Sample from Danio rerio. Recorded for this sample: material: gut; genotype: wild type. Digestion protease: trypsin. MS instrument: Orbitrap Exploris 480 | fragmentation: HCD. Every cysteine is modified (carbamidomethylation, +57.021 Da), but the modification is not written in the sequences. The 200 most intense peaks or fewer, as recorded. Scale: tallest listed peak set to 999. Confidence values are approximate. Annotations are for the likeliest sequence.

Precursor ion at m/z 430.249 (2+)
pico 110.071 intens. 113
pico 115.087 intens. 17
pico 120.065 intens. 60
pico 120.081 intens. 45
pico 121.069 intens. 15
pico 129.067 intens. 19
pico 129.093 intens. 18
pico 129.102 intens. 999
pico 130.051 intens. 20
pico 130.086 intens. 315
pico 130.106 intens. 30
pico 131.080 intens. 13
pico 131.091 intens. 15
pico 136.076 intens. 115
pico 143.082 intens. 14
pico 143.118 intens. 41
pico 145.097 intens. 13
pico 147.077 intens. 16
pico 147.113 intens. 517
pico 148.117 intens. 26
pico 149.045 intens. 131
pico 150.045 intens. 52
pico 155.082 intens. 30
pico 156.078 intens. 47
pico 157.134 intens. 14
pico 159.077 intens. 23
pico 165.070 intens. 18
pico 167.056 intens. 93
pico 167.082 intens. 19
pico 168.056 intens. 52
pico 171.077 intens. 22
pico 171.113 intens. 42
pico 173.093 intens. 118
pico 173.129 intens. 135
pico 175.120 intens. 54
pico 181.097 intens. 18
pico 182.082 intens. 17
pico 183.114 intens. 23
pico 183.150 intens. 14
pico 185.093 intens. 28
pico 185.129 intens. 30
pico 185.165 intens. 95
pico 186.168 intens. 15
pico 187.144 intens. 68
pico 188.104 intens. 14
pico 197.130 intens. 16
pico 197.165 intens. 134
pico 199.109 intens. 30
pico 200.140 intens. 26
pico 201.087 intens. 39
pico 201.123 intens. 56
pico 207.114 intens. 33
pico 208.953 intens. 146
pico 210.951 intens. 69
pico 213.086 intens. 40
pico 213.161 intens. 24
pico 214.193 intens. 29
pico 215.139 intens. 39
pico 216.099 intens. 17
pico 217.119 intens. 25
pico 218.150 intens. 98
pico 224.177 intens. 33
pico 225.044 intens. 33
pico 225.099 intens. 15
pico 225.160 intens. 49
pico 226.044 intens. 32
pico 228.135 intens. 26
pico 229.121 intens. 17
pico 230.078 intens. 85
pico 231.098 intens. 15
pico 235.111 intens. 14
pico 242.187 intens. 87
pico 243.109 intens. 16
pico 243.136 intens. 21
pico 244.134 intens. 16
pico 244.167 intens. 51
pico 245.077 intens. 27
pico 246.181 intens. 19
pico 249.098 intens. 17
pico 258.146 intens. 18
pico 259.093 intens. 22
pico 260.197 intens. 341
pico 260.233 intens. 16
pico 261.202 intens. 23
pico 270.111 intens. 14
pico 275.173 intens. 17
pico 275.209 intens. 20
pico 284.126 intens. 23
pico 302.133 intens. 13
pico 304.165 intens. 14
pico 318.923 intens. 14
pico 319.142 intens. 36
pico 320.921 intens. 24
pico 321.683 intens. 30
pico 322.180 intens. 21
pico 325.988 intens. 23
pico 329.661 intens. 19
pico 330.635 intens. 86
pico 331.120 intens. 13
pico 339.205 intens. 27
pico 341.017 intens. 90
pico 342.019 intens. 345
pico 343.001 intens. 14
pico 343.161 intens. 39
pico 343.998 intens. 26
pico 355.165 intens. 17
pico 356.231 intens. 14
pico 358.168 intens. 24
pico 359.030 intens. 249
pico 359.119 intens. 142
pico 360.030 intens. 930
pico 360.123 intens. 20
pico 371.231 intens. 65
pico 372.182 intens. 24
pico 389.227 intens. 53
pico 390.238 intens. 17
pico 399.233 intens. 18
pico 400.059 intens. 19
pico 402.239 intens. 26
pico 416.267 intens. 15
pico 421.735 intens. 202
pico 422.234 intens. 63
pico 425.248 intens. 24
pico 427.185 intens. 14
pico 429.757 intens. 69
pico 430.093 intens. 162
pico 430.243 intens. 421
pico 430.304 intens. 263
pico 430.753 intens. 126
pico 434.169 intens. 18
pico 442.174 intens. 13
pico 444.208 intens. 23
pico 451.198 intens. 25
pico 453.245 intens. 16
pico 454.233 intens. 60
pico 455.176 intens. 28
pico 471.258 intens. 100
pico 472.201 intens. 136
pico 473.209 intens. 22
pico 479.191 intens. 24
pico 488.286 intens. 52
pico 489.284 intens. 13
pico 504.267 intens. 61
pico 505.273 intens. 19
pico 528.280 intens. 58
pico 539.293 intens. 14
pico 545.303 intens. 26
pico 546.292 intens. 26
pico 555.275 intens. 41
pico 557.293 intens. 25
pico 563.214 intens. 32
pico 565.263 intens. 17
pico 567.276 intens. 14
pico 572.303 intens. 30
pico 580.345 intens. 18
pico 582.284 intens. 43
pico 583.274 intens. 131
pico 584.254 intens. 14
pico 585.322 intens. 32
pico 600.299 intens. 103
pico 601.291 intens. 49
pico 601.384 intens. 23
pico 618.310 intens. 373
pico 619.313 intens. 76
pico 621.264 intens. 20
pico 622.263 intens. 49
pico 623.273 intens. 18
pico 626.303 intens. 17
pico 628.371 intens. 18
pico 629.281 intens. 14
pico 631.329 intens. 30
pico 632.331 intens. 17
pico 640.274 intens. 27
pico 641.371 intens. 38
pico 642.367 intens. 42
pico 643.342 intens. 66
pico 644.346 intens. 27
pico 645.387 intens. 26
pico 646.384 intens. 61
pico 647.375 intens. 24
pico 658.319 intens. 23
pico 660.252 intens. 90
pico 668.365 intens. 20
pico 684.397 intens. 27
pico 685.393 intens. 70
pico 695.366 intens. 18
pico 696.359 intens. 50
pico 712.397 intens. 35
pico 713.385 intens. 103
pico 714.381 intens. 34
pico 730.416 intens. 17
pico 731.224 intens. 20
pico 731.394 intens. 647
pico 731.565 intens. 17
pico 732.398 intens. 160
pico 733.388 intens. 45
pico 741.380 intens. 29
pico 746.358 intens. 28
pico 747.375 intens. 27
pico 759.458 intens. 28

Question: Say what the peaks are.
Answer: y(1) +K 147.113, y(2) +L 260.197, y(4) +DE 504.267, y(5) +N 618.310, y(6) +L 731.394, b(2) +KL 242.187, b(3) +N 356.231, b(4) +D 471.258, b(5) +E 600.299, b(6) +L 713.385, y(1)-18 129.102, y(1)-17 130.086, y(3)-18 371.231, b(2)-18 224.177, b(2)-17 225.160, b(3)-17 339.205, b(4)-18 453.245, b(4)-17 454.233, b(5)-18 582.284, b(5)-17 583.274, b(6)-18 695.366, b(6)-17 696.359, a(2) 214.193, a(5) 572.303, a(6) 685.393, prec-17(2+) 421.735, int LND 343.161, int NDE 359.119, int LNDE 472.201, y(1)-18+i 130.106, y(1)-17+i 131.091, y(1)+i 148.117, y(2)+i 261.202, int NDE+i 360.123, prec-17(2+)+i 422.234, int LNDE+i 473.209, y(4)+i 505.273, y(5)+i 619.313, y(6)+i 732.398

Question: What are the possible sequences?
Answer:
1. KLNDELK	0.99